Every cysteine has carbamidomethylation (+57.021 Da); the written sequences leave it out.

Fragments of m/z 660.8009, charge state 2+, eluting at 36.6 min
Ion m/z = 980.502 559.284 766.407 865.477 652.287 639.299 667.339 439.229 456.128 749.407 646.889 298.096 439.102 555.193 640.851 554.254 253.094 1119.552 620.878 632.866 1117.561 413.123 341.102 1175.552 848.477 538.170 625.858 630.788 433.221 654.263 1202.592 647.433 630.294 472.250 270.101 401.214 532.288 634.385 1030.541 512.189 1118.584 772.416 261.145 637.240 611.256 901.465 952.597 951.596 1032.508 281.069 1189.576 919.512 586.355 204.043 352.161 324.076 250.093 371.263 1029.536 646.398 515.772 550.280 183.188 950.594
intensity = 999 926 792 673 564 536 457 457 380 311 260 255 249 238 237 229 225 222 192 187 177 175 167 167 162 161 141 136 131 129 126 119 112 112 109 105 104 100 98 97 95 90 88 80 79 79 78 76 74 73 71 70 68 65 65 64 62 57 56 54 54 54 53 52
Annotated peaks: 439.229 = y3, 554.254 = y4, 667.339 = y5, 766.407 = y6, 865.477 = y7, 980.502 = y8, 1117.561 = y9, 559.284 = y9^2, 204.043 = b1, 341.102 = b2, 456.128 = b3, 555.193 = b4, 654.263 = b5, 550.280 = y9-H2O^2, 652.287 = parent-NH3^2, 253.094 = internal HD, 352.161 = internal HDV
Possible peptides: {"(+43.01)-CHDVVIDTYR": "confident, 99%"}
Modified residues: carbamylation on the N-terminus | Chemical formula: C55H85N17O19S | Share of listed intensity explained: 52% | Protein: Spermatogenesis-defective protein 39 homolog (VIPAS39, Q9H9C1) | Position in protein: 446-455 | Measured neutral mass: 1319.587 Da | Order taken from the database: T8-R10

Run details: The sample was sourced from Homo sapiens. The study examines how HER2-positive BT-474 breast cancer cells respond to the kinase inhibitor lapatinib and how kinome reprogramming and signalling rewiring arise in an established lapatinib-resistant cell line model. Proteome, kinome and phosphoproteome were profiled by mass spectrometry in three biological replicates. Sample details: strain: BT-474; material: cultured breast cancer cells; extract: full proteome, hydrophilic strong anion exchange fractionation; fraction: 14. The protease used was trypsin. The peptide ions were fragmented by HCD.